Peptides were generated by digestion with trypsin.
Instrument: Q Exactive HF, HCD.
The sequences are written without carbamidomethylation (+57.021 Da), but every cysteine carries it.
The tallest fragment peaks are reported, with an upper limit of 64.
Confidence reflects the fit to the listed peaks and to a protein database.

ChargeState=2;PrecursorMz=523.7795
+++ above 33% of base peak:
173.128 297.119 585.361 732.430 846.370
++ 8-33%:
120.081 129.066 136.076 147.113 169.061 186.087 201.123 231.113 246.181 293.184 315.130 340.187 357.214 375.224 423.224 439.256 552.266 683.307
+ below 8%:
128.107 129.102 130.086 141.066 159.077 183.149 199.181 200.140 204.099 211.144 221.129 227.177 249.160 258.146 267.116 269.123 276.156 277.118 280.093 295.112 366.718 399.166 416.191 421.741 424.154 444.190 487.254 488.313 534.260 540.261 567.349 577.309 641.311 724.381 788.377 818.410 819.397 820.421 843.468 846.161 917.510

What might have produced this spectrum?
EGQFPIEVK (confidence 0.99)

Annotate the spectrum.
* 585.361 = y5
* 297.119 = b3-H2O
* 732.430 = y6
* 120.081 = immonium F
* 340.187 = int(PIE)
* 147.113 = y1
* 186.087 = int(GQ)
* 246.181 = y2
* 293.184 = y5²⁺
* 375.224 = y3
* 315.130 = b3
* 169.061 = b2-H2O
* 439.256 = int(PIEV)
* 357.214 = y3-H2O
* 129.102 = y1-H2O
* 488.313 = y4
* 130.086 = y1-NH3
* 421.741 = y7-H2O²⁺
* 183.149 = int(PI-CO)
* 211.144 = int(PI)
* 487.254 = int(FPIE)
* 444.190 = b4-H2O
* 917.510 = y8
* 366.718 = y6²⁺
* 567.349 = y5-H2O
* 159.077 = a2
* 843.468 = y7-NH3
Likely also present: SIYMEFEK, 2+, precursor 523.75. Ions: b2 201.123, y2 276.156, y3 423.224, y4 552.266, y5 683.307, y6 846.370